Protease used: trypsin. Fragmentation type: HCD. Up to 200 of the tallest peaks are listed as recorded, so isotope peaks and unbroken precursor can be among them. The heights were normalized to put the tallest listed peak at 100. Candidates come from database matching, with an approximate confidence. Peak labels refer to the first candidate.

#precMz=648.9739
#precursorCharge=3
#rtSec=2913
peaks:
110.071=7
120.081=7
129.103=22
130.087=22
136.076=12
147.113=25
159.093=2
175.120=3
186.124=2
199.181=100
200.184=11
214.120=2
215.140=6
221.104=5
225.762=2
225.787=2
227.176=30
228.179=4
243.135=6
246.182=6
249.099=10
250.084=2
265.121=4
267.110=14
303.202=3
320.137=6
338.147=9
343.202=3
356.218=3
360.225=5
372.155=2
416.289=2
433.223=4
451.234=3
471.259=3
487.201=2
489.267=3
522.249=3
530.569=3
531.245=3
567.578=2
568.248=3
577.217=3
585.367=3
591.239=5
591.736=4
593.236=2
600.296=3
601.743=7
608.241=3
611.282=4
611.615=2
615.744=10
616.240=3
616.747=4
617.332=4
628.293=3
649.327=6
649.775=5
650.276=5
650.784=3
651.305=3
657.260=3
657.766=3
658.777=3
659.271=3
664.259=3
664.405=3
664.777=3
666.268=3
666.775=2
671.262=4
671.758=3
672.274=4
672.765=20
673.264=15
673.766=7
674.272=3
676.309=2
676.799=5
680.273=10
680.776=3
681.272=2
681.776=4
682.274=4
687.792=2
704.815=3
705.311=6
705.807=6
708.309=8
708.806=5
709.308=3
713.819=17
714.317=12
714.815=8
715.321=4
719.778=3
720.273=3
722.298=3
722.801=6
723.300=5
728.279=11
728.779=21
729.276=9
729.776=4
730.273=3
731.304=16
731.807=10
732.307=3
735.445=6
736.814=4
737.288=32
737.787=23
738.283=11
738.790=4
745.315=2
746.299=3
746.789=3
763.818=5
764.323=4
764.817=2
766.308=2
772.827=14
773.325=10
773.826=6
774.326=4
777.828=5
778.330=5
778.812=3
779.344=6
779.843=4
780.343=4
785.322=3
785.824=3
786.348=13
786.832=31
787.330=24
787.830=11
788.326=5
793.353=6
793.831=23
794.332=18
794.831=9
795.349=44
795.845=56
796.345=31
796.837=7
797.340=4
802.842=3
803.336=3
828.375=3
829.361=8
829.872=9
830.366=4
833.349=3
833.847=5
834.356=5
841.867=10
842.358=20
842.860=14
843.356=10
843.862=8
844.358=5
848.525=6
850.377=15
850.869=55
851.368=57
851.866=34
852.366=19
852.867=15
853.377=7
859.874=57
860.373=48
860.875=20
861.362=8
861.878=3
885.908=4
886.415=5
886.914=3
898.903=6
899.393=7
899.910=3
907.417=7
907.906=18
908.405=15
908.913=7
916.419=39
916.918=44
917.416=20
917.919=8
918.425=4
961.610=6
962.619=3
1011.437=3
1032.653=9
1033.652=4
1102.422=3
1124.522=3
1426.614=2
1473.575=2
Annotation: 147.113 y1+ +K, 246.182 y2+ +V, 360.225 y3+ +N, 489.267 y4+ +E, 617.332 y5+ +Q, 1011.437 y8+ +VQE[+37.9469], 1124.522 y9+ +L, 628.293 y10++ +M, 1426.614 y12+ +GN, 713.819 y12++, 795.349 y13++ +Y, 530.569 y13+++, 859.874 y14++ +E, 916.419 y15++ +L, 611.282 y15+++, 227.176 b2+ +LL, 356.218 b3+ +E, 129.103 y1-H2O+, 130.087 y1-NH3+, 343.202 y3-NH3+, 471.259 y4-H2O+, 600.296 y5-NH3+, 766.308 y6-H2O+, 676.309 y11-H2O++, 676.799 y11-NH3++, 704.815 y12-H2O++, 705.311 y12-NH3++, 786.348 y13-H2O++, 786.832 y13-NH3++, 850.869 y14-H2O++, 907.417 y15-H2O++, 907.906 y15-NH3++, 199.181 a2+, 186.124 internal NV-CO, 214.120 internal NV, 215.140 internal LE-CO, 243.135 internal LE, 372.155 internal QEN, 136.076 immonium Y, 200.184 a2+ isotope, 228.179 b2+ isotope, 611.615 y15+++ isotope, 705.807 y12-NH3++ isotope, 714.317 y12++ isotope, 714.815 y12++ 2nd isotope, 715.321 y12++ 3rd isotope, 787.330 y13-NH3++ isotope, 787.830 y13-NH3++ 2nd isotope, 788.326 y13-NH3++ 3rd isotope, 795.845 y13++ isotope, 796.345 y13++ 2nd isotope, 851.368 y14-H2O++ isotope, 851.866 y14-H2O++ 2nd isotope, 852.366 y14-H2O++ 3rd isotope, 860.373 y14++ isotope, 860.875 y14++ 2nd isotope, 908.405 y15-NH3++ isotope, 908.913 y15-NH3++ 2nd isotope, 916.918 y15++ isotope, 917.416 y15++ 2nd isotope, 917.919 y15++ 3rd isotope
Leading candidate: LLEYGNMLVQEQENVK + a calcium ion in place of two protons (+37.947 Da) (site open) 90%